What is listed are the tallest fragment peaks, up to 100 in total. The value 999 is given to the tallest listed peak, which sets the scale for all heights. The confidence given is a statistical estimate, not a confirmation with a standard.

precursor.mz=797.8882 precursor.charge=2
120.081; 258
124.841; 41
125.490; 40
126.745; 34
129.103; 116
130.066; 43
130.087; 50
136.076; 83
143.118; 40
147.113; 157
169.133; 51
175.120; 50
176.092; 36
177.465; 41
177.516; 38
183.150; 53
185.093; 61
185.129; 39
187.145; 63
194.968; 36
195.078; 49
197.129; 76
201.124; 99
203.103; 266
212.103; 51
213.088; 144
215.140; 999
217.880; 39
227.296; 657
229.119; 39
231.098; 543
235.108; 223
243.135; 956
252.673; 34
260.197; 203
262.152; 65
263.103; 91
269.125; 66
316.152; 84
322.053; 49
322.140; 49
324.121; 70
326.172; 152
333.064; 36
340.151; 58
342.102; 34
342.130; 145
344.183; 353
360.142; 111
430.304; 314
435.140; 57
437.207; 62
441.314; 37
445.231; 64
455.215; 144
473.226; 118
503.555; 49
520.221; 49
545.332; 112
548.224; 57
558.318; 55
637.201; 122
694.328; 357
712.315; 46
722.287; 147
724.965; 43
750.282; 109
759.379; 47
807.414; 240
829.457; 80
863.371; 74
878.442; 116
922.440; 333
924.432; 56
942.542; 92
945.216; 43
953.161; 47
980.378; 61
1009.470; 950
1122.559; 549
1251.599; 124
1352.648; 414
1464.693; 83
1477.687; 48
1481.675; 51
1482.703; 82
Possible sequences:
* IETELSDIC[Methylthio]DGILK 99%
Formula: C67H115N15O25S2
Calculated monoisotopic mass: 1593.7630 Da
Precursor mass error: -0.7 ppm
Backbone bonds with an ion: 11 of 13
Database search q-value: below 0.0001
Observed mass: 1593.762 Da
What each peak is: 129.103 [y1-H2O], 130.087 [y1-NH3], 147.113 [y1], 201.124 [LS internal], 203.103 [ET-CO internal], 213.088 [ET-H2O internal], 215.140 [a2], 229.119 [DI internal], 231.098 [ET internal], 243.135 [b2], 260.197 [y2], 316.152 [LSD internal], 322.053 [C[Methylthio]DG internal], 326.172 [b3-H2O], 342.130 [ETE-H2O internal], 344.183 [b3], 360.142 [ETE internal], 430.304 [y4], 435.140 [IC[Methylthio]DG internal], 445.231 [a4], 455.215 [b4-H2O], 473.226 [b4], 545.332 [y5], 694.328 [y6], 807.414 [y7], 922.440 [y8], 1009.470 [y9], 1122.559 [y10], 1251.599 [y11], 1352.648 [y12]

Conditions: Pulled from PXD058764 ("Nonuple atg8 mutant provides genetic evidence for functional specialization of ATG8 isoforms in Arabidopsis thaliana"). The sample derives from Arabidopsis thaliana. The study tests whether the nine ATG8 isoforms of Arabidopsis thaliana have specialised functions, using a nonuple atg8 mutant complemented with single isoforms. Proximity labelling proteomics (TurboID fused to ATG8A or ATG8H, with TurboID alone as control) in seedlings under nitrogen starvation or control medium identifies isoform-specific interactors. Sample conditions: strain: Col-0; material: seedlings, 7-day-old; extract: streptavidin pull-down of biotinylated proteins, on-bead trypsin digest. The digesting enzyme was trypsin. Measured on Orbitrap Exploris 480 (HCD).